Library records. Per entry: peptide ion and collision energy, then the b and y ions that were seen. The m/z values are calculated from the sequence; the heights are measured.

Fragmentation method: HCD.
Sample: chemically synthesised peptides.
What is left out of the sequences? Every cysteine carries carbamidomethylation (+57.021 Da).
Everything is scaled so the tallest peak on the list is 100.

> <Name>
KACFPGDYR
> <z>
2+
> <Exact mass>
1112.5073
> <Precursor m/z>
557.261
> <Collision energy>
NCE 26
(175.119,3) y1
(200.139,5) b2
(338.182,100) y2
(360.170,5) b3
(507.238,10) b4
(607.283,32) y5
(754.352,13) y6
(776.340,66) b7
(914.383,25) y7
(985.420,32) y8
$$$$

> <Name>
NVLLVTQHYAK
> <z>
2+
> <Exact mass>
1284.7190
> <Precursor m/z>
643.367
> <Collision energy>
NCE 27
(147.113,8) y1
(214.119,100) b2
(218.150,8) y2
(327.203,90) b3
(381.213,10) y3
(423.727,6) y7²⁺
(440.287,32) b4
(480.269,9) y8²⁺
(518.272,15) y4
(536.811,59) y9²⁺
(539.355,8) b5
(586.345,6) y10²⁺
(640.403,2) b6
(646.331,9) y5
(747.378,60) y6
(846.447,84) y7
(905.520,4) b8
(959.531,91) y8
(1068.584,3) b9
(1072.615,84) y9
(1139.621,4) b10
$$$$

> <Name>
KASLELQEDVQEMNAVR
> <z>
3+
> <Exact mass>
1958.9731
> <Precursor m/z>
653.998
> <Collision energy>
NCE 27
(175.119,34) y1
(200.139,6) b2
(274.187,14) y2
(287.171,6) b3
(321.695,3) b6²⁺
(345.224,14) y3
(385.724,6) b7²⁺
(400.255,9) b4
(424.208,9) y7²⁺
(450.245,6) b8²⁺
(459.267,37) y4
(473.742,6) y8²⁺
(507.759,26) b9²⁺
(529.298,29) b5
(557.293,9) b10²⁺
(590.308,71) y5
(621.322,6) b11²⁺
(642.382,29) b6
(685.844,9) b12²⁺
(719.350,94) y6
(770.441,26) b7
(843.904,6) b15²⁺
(847.409,100) y7
(880.928,6) y15²⁺
(899.483,14) b8
(946.477,9) y8
(1014.510,69) b9
(1061.504,9) y9
(1113.579,23) b10
(1190.547,6) y10
$$$$

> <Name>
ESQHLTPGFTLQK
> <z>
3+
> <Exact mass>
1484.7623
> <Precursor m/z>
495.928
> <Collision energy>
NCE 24
(147.113,5) y1
(245.155,3) y4²⁺
(275.171,4) y2
(298.145,1) b5²⁺
(318.689,4) y5²⁺
(348.669,6) b6²⁺
(388.255,8) y3
(395.727,100) y7²⁺
(425.706,2) b8²⁺
(446.250,3) y8²⁺
(482.199,2) b4
(489.303,19) y4
(499.241,1) b9²⁺
(571.322,1) y10²⁺
(595.283,6) b5
(636.372,13) y5
(678.867,3) y12²⁺
(693.393,24) y6
(696.331,16) b6
(790.446,62) y7
(850.405,3) b8
(891.493,1) y8
$$$$